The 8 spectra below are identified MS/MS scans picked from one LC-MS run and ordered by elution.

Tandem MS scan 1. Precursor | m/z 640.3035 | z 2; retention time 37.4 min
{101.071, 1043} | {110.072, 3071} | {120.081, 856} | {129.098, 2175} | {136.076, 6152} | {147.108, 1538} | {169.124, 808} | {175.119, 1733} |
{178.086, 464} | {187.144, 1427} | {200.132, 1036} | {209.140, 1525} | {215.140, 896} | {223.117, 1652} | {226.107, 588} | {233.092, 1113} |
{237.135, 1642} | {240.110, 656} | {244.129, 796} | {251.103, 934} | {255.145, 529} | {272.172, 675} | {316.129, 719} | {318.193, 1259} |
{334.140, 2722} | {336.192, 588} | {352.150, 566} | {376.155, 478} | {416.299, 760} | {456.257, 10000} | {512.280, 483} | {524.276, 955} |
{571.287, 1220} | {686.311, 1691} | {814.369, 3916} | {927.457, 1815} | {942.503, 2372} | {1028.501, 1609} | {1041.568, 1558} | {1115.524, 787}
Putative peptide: YSTLQDDPSPR selected as M+1
Estimated confidence: 0.99
Assigned peaks: {"175.119": "y1", "272.172": "y2", "456.257": "y4", "571.287": "y5", "686.311": "y6", "814.369": "y7", "927.457": "y8", "1028.501": "y9", "1115.524": "y10", "251.103": "b2", "352.150": "b3", "255.145": "y2-NH3", "233.092": "b2-H2O", "334.140": "b3-H2O", "187.144": "TL-CO internal", "215.140": "TL internal", "101.071": "immonium Q", "136.076": "immonium Y"}

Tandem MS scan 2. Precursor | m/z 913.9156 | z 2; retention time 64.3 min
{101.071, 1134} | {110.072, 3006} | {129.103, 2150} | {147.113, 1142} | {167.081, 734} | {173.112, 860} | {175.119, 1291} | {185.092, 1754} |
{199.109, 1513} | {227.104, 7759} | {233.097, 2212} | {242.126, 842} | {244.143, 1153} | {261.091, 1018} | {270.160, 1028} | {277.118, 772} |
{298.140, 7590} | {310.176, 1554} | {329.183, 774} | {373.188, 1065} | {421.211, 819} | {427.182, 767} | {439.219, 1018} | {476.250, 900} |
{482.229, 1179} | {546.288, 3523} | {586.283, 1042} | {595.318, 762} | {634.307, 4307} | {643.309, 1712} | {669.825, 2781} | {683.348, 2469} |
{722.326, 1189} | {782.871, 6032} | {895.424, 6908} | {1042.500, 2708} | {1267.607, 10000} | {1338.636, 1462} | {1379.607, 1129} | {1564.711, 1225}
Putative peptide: EMPEAPQFPDHPSQSK selected as M+2
Estimated confidence: 0.99
Assigned peaks: {"147.113": "y1", "546.288": "y5", "683.348": "y6", "895.424": "y8", "1042.500": "y9", "1267.607": "y11", "634.307": "y11^2", "1338.636": "y12", "669.825": "y12^2", "782.871": "y14^2", "261.091": "b2", "129.103": "y1-H2O", "233.097": "a2", "167.081": "PS-H2O internal", "185.092": "PS internal", "199.109": "PE-CO internal", "227.104": "PE internal", "298.140": "PEA internal", "373.188": "PQF internal", "722.326": "PQFPDH internal", "101.071": "immonium Q", "110.072": "immonium H"}

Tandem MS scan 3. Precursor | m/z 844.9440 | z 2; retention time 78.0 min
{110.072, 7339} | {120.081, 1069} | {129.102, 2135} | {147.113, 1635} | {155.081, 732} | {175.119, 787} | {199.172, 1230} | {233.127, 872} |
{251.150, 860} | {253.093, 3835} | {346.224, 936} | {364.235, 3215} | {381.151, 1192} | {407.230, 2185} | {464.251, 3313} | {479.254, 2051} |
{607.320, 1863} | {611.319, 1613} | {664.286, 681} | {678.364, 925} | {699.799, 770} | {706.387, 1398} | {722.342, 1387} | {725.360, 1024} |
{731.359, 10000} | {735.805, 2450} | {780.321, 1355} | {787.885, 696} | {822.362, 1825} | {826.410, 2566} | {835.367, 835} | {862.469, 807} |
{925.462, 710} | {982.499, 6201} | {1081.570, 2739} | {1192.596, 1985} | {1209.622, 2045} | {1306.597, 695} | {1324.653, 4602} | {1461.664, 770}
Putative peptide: LLHDQVGVTNFGPYK selected as M+1
Estimated confidence: 0.99
Assigned peaks: {"147.113": "y1", "407.230": "y3", "464.251": "y4", "611.319": "y5", "725.360": "y6", "826.410": "y7", "982.499": "y9", "1081.570": "y10", "1209.622": "y11", "1324.653": "y12", "731.359": "y13^2", "364.235": "b3", "607.320": "b5", "706.387": "b6", "129.102": "y1-H2O", "1192.596": "y11-NH3", "346.224": "b3-H2O", "155.081": "GP internal", "251.150": "LH internal", "253.093": "HD internal", "381.151": "HDQ internal", "110.072": "immonium H", "120.081": "immonium F"}

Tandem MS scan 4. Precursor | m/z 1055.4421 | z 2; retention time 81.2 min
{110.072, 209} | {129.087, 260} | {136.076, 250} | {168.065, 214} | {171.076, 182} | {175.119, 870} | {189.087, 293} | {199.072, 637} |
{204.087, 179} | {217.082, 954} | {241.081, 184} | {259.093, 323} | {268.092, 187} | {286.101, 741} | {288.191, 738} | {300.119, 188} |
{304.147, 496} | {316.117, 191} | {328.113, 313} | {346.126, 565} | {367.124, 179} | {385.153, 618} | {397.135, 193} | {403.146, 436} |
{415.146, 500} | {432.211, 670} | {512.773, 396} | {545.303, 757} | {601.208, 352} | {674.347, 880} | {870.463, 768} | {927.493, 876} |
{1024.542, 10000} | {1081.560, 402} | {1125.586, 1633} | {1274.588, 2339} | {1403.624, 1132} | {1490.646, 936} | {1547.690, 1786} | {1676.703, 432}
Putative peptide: DTSEEGSEC[+45.9877]TPGPVELQER selected as M+1
Estimated confidence: 0.98
Assigned peaks: {"175.119": "y1", "545.303": "y4", "674.347": "y5", "870.463": "y7", "927.493": "y8", "1024.542": "y9", "512.773": "y9^2", "1125.586": "y10", "1274.588": "y11", "1403.624": "y12", "1490.646": "y13", "1547.690": "y14", "1676.703": "y15", "217.082": "b2", "199.072": "b2-H2O", "286.101": "b3-H2O", "415.146": "b4-H2O", "601.208": "b6-H2O", "189.087": "a2", "241.081": "EE-H2O internal", "259.093": "EE internal", "316.117": "EEG internal", "328.113": "SEE-H2O internal", "346.126": "SEE internal", "403.146": "SEEG internal"}

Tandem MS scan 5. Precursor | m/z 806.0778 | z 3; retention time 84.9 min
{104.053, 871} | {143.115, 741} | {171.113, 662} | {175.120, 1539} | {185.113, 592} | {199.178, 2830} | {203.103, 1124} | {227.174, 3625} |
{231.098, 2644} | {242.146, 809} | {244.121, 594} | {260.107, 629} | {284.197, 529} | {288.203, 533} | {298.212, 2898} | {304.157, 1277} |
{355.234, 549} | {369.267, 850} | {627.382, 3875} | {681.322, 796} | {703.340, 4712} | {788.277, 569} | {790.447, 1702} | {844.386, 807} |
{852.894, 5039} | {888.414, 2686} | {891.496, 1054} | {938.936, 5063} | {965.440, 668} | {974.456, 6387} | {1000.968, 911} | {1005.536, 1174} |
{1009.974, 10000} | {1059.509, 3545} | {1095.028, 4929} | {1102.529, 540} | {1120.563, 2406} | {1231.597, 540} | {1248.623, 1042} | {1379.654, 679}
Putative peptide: LLAVAATAPSDTPNREEVFEER selected as M+1
Estimated confidence: 0.90
Assigned peaks: {"175.120": "y1", "703.340": "y11^2", "852.894": "y14^2", "888.414": "y15^2", "938.936": "y16^2", "974.456": "y17^2", "1009.974": "y18^2", "1059.509": "y19^2", "1095.028": "y20^2", "227.174": "b2", "298.212": "b3", "844.386": "y14-NH3^2", "1000.968": "y18-H2O^2", "199.178": "a2", "171.113": "AV internal", "284.197": "LAV internal", "355.234": "LAVA internal"}

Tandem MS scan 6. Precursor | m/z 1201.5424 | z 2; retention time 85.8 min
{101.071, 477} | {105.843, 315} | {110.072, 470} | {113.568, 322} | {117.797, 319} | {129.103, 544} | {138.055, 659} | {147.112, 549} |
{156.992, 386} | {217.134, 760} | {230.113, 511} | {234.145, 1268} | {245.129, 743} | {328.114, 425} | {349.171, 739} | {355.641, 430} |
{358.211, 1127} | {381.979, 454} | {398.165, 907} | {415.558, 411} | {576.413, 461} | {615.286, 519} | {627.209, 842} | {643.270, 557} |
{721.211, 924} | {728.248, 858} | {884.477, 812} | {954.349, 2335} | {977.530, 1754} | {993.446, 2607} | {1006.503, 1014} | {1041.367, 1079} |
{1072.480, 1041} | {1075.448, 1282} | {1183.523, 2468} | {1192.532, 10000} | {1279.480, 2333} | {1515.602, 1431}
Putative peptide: QESAPFLLHVHTSPETC[+45.9877]EDSK selected as M+1
Estimated confidence: 0.98
Assigned peaks: {"147.112": "y1", "234.145": "y2", "349.171": "y3", "627.209": "y5", "728.248": "y6", "954.349": "y8", "1041.367": "y9", "1279.480": "y11", "1515.602": "y13", "993.446": "y17^2", "1072.480": "y19^2", "328.114": "b3-NH3", "398.165": "b4-H2O", "643.270": "b6-NH3", "1006.503": "b9-NH3", "1075.448": "b19-H2O^2", "101.071": "a1", "230.113": "a2", "1192.532": "prec-NH3^2", "358.211": "PFL internal", "721.211": "PETC[+45.9877]ED internal", "110.072": "immonium H"}

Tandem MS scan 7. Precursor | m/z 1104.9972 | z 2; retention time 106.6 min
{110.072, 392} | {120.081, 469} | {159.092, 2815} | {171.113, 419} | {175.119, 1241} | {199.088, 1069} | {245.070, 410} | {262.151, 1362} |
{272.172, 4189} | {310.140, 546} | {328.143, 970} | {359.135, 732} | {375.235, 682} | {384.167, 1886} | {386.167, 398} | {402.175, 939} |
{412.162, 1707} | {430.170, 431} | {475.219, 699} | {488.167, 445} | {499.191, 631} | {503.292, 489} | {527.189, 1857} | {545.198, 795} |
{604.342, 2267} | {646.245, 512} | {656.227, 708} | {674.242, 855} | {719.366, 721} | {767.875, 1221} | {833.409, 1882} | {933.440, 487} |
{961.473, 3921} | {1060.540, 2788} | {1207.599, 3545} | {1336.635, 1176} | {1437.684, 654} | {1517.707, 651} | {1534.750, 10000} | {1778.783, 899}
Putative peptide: EGGWDEPTEFVQNDTQLSR selected as M+1
Estimated confidence: 0.99
Assigned peaks: {"175.119": "y1", "262.151": "y2", "375.235": "y3", "503.292": "y4", "604.342": "y5", "719.366": "y6", "833.409": "y7", "961.473": "y8", "1060.540": "y9", "1207.599": "y10", "1336.635": "y11", "1437.684": "y12", "1534.750": "y13", "767.875": "y13^2", "430.170": "b4", "545.198": "b5", "674.242": "b6", "1517.707": "y13-NH3", "412.162": "b4-H2O", "527.189": "b5-H2O", "656.227": "b6-H2O", "402.175": "a4", "646.245": "a6", "359.135": "GWD internal", "475.219": "PTEF internal", "120.081": "immonium F", "159.092": "immonium W"}

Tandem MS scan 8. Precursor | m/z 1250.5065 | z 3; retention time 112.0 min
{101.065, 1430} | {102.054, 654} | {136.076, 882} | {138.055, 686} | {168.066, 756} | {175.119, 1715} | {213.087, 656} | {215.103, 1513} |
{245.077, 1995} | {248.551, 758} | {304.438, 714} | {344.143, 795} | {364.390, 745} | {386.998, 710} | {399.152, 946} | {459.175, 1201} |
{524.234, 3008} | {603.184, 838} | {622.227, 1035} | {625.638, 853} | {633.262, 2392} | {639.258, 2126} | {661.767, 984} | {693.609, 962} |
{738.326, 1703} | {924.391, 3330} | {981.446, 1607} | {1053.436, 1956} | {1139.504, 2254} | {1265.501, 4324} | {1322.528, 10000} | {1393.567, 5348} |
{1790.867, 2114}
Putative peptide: VDVDEYDENKFVDEEDGGDGQAGPDEGEVDSC[+45.9877]LR selected as M+1
Estimated confidence: 0.85
Assigned peaks: {"175.119": "y1", "524.234": "y4", "639.258": "y5", "738.326": "y6", "924.391": "y8", "1053.436": "y9", "1265.501": "y11", "633.262": "y11^2", "1322.528": "y12", "661.767": "y12^2", "1393.567": "y13", "215.103": "b2", "622.227": "y5-NH3", "213.087": "PD internal", "245.077": "DE internal", "344.143": "VDE internal", "399.152": "GPDE internal", "459.175": "DVDE internal", "102.054": "immonium E", "136.076": "immonium Y"}

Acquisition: The biological material was derived from Gallus gallus. Sample conditions: strain: specific-pathogen-free White Leghorn; material: spleen; time: 4 days post-infection. Protein cleavage by trypsin. The data come from Q Exactive.